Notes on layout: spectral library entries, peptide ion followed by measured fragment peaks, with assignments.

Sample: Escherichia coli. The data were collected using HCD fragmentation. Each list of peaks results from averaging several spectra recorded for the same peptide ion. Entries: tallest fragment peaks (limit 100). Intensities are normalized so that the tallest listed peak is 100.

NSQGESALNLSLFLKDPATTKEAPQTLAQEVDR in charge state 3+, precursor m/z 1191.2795
6.000 [1%]
7.000 [1%]
312.133 [10%] <b3-18>
330.142 [16%] <b3>
383.231 [18%]
387.165 [10%] <b4>
516.209 [11%] <b5>
657.252 [9%] <b7-17>
685.358 [10%]
717.354 [9%] <y6>
790.419 [43%]
901.409 [11%] <b9>
927.985 [100%] <y17^2>
931.514 [14%] <y8>
952.455 [10%]
985.502 [17%] <y18^2>
997.459 [8%] <b10-17>
1009.703 [11%]
1014.489 [13%] <b10>
1016.474 [8%]
1016.979 [18%]
1049.540 [18%] <y19^2>
1075.616 [24%]
1076.627 [54%]
1079.621 [10%]
1081.906 [8%]
1082.544 [9%]
1090.506 [11%]
1091.007 [19%]
1106.077 [10%] <y20^2>
1106.594 [13%] <y20^2 13C>
1118.581 [18%]
1118.891 [9%]
1124.255 [10%] <y31^3>
1124.974 [13%]
1125.522 [13%]
1126.010 [13%]
1133.530 [8%]
1134.029 [14%]
1153.602 [18%]
1156.606 [91%] <y10>
1173.106 [13%] <b22^2>
1176.591 [9%]
1179.650 [22%] <y21^2>
1180.114 [16%]
1181.596 [11%]
1182.063 [20%]
1184.943 [12%]
1208.621 [15%] <b23^2>
1227.640 [42%] <y11>
1236.165 [16%] <y22^2>
1247.136 [9%]
1247.603 [21%]
1248.121 [27%] <b24-18^2>
1279.697 [24%] <y23^2>
1280.178 [31%] <y23^2 13C>
1328.675 [8%]
1336.231 [17%] <y24^2>
1356.682 [35%] <y12>
1388.770 [15%]
1390.839 [10%]
1393.268 [27%] <y25^2>
1393.758 [50%] <y25^2 13C>
1394.206 [28%]
1449.788 [28%] <y26^2>
1451.235 [8%]
1484.768 [11%] <y13>
1485.304 [16%] <y27^2>
1486.304 [19%]
1486.786 [9%]
1528.819 [26%] <y28^2>
1529.319 [53%] <y28^2 13C>
1539.859 [8%]
1585.810 [9%] <y14>
1592.803 [12%]
1593.368 [9%] <y29^2>
1593.817 [27%]
1594.341 [12%]
1621.375 [9%]
1621.855 [31%] <y30^2>
1670.851 [8%]
1699.857 [13%] <b16-18>
1717.908 [48%] <b16>
1719.879 [14%]
1854.983 [35%] <y17>
1855.953 [29%]
1969.972 [10%] <y18>
Estimated confidence: high

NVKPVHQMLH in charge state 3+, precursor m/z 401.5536
120.081 [19%]
124.076 [10%]
127.087 [15%]
129.066 [6%]
129.103 [100%]
130.087 [37%]
136.076 [10%]
141.102 [15%]
144.103 [5%]
147.113 [43%]
156.077 [98%] <y1>
157.134 [10%]
158.092 [9%]
166.062 [7%]
167.082 [5%]
169.097 [20%]
169.133 [18%]
175.119 [83%]
181.061 [16%]
186.124 [45%] <a2>
187.072 [8%]
195.089 [6%]
197.128 [9%]
204.135 [6%]
209.056 [8%]
212.112 [12%]
214.120 [6%] <b2>
221.086 [6%]
225.043 [22%]
225.100 [5%]
226.083 [18%]
226.119 [10%]
226.155 [8%]
230.079 [5%]
235.120 [14%]
237.136 [6%]
238.084 [6%]
238.157 [7%]
239.094 [16%]
244.131 [5%]
244.167 [6%]
246.182 [15%]
251.153 [6%] <y2-18>
261.156 [9%] <b5-17^2>
266.125 [11%]
269.163 [16%] <y2>
272.172 [25%]
283.105 [6%]
295.103 [16%]
299.060 [8%]
307.215 [6%]
313.113 [7%]
314.148 [7%]
315.129 [11%]
321.121 [6%]
333.163 [19%] <y5^2>
334.190 [7%] <int(PVH)>
335.209 [5%]
341.190 [8%]
349.114 [12%]
350.203 [6%]
356.155 [5%]
356.230 [9%]
357.214 [18%]
358.210 [12%]
365.195 [5%] <int(VHQ)>
367.124 [9%]
373.197 [6%] <int(QML)>
374.244 [5%]
383.205 [9%]
384.190 [9%]
394.136 [13%]
395.125 [10%]
397.170 [7%] <int(HQM)>
423.184 [6%]
431.225 [18%] <y7^2>
434.285 [6%]
448.234 [5%]
451.213 [13%]
462.253 [6%] <int(PVHQ)>
466.238 [5%]
495.272 [14%] <y8^2>
503.289 [6%]
505.175 [7%]
506.242 [6%]
510.249 [14%] <y4-18>
511.236 [12%] <y4-17>
521.755 [7%]
528.265 [6%] <y4>
559.214 [7%]
560.304 [30%]
593.288 [9%] <int(PVHQM)>
617.303 [10%]
639.317 [6%]
665.321 [14%] <y5>
666.332 [5%] <y5 13C>
675.398 [5%] <b6>
706.369 [11%] <int(PVHQML)>
834.478 [5%]
861.439 [10%] <y7>
Estimated confidence: high

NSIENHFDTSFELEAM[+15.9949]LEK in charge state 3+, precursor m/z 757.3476
101.071 [16%]
102.055 [23%] <Imm-E>
110.071 [32%] <Imm-H>
115.051 [5%]
120.081 [100%] <Imm-F>
129.066 [11%]
129.102 [28%] <y1-18>
130.087 [17%] <y1-17>
136.076 [34%]
143.118 [10%]
147.113 [34%] <y1>
156.078 [4%]
157.061 [9%]
157.134 [29%]
159.077 [5%]
159.092 [4%]
169.134 [8%]
171.113 [7%]
173.092 [4%]
173.128 [10%]
174.087 [18%] <a2>
175.119 [23%]
184.072 [4%] <b2-18>
185.129 [27%]
185.165 [10%]
187.108 [4%]
187.144 [12%]
197.129 [11%]
199.181 [12%]
201.087 [11%]
201.124 [20%]
202.082 [18%] <b2>
204.135 [3%]
207.112 [9%]
211.145 [5%]
213.161 [7%]
215.139 [14%]
217.135 [3%]
218.151 [4%]
219.081 [6%]
225.124 [6%]
226.119 [4%]
227.103 [7%]
227.175 [8%]
228.135 [5%]
229.119 [15%]
240.098 [8%]
244.094 [9%]
244.132 [3%]
245.130 [4%]
249.124 [6%]
252.109 [4%]
258.109 [11%]
258.145 [9%] <y2-18>
261.125 [4%]
276.156 [11%] <y2>
277.119 [11%]
284.198 [4%]
288.205 [5%]
297.156 [7%] <b3-18>
298.140 [4%] <b3-17>
314.173 [4%] <int(LEA)>
315.168 [8%] <b3>
330.112 [5%] <int(EAM[+15.9949]-18)>
348.123 [4%] <int(EAM[+15.9949])>
389.240 [11%] <y3>
536.270 [9%] <y4>
543.314 [11%] <y5-64>
607.312 [22%] <y5>
672.357 [12%] <y6-64>
695.308 [5%] <b6>
736.357 [28%] <y6>
785.440 [13%] <y7-64>
849.444 [22%] <y7>
896.475 [3%]
911.443 [3%]
914.482 [10%] <y8-64>
1127.482 [11%] <b10-18>
Estimated confidence: high

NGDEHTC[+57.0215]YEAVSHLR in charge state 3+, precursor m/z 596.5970
124.463 [11%]
124.482 [6%]
124.496 [16%]
124.530 [20%]
129.102 [7%]
133.043 [19%] <Imm-C(cam)>
136.076 [78%] <Imm-Y>
143.118 [28%]
147.113 [6%]
172.072 [10%] <b2>
173.128 [3%]
175.119 [45%] <y1>
186.123 [5%]
204.134 [5%]
212.103 [10%]
225.098 [9%] <int(SH)>
227.102 [4%]
229.154 [55%]
240.097 [11%]
244.165 [21%]
249.098 [4%]
288.202 [13%] <y2>
301.780 [33%]
302.097 [4%] <int(GDE)>
368.156 [10%] <int(EHT)>
369.177 [9%]
397.170 [12%]
414.198 [5%]
425.261 [16%] <y3>
504.276 [5%]
512.293 [100%] <y4>
515.245 [17%]
611.362 [54%] <y5>
614.313 [6%]
676.361 [25%]
682.398 [59%] <y6>
777.376 [22%]
793.425 [5%] <y7-18>
803.308 [22%]
811.437 [24%] <y7>
814.279 [12%] <b7>
974.501 [8%] <y8>
Estimated confidence: high

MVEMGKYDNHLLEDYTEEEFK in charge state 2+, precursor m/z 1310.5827
186.124 [14%] <int(GK)>
203.122 [36%] <a2>
229.118 [6%] <int(VE)>
231.117 [31%] <b2>
244.129 [12%]
259.093 [7%] <int(EE)>
276.171 [6%] <y2-18>
294.181 [40%] <y2>
317.164 [12%] <int(MGK)>
360.159 [58%] <b3>
386.215 [13%]
405.214 [21%] <y3-18>
423.224 [20%] <y3>
491.195 [8%] <b4>
534.255 [10%] <y4-18>
548.220 [9%] <b5>
552.267 [30%] <y4>
656.363 [40%]
676.315 [10%] <b6>
681.304 [18%] <y5>
782.357 [25%] <y6>
821.368 [9%] <b7-18>
838.374 [9%] <b14^2>
839.380 [22%] <b7>
852.484 [13%]
921.972 [35%]
945.421 [52%] <y7>
954.407 [31%] <b8>
1036.974 [8%] <y16^2>
1060.447 [34%] <y8>
1065.486 [15%] <y17^2>
1068.449 [11%] <b9>
1099.476 [11%] <b18^2>
1122.491 [11%] <y18-17^2>
1131.012 [22%] <y18^2>
1164.003 [19%] <b19^2>
1177.513 [8%] <a10>
1186.529 [10%] <y19-18^2>
1189.488 [36%] <y9>
1195.536 [17%] <y19^2>
1205.510 [24%] <b10>
1237.531 [11%] <b20^2>
1292.609 [10%]
1293.067 [8%]
1293.586 [18%]
1301.579 [33%] <precursor-18^2>
1302.573 [100%] <y10>
1318.595 [35%] <b11>
1415.659 [34%] <y11>
1431.677 [27%] <b12>
1552.721 [23%] <y12>
1560.722 [20%] <b13>
1649.736 [6%] <y13-17>
1666.761 [31%] <y13>
1675.744 [28%] <b14>
1781.793 [21%] <y14>
1839.799 [12%]
1944.860 [31%] <y15>
2068.887 [11%] <b17>
2129.958 [11%] <y17>
2198.937 [11%]
Estimated confidence: high